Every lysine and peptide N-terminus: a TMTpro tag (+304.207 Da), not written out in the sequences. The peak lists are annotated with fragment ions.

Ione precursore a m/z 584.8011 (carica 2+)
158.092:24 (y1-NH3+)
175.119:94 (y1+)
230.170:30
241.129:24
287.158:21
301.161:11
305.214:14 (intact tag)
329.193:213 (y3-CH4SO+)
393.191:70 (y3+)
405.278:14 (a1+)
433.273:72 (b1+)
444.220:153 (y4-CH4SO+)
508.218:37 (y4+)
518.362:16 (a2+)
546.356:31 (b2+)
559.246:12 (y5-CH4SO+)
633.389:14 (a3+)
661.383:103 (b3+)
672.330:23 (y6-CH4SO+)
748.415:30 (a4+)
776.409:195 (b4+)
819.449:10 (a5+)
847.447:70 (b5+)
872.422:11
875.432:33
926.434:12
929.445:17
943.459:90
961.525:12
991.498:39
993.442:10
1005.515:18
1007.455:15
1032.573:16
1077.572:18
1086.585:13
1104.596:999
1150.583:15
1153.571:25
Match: QIDDAM(ox)R
Confidence: 99%
Other contenders: none found
Modifications: oxidation on M6 | Chemical formula: C41[13C]7H82N12[15N]2O17S | Precursor error: -0.2 ppm | Bonds covered: 6 of 6 | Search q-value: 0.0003 | From protein: AMP deaminase 1 (Ampd1, Q3V1D3) | Position in protein: 12-18 | Precursor neutral mass: 1167.588 Da

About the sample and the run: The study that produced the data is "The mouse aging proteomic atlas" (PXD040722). The sample was obtained from Mus musculus. Sample details: strain: C57BL/6J; genotype: wild type; mixed in run: ages 6, 15, 24 and 30 months. Cleaved with trypsin. The measurements were made on Orbitrap Fusion Lumos.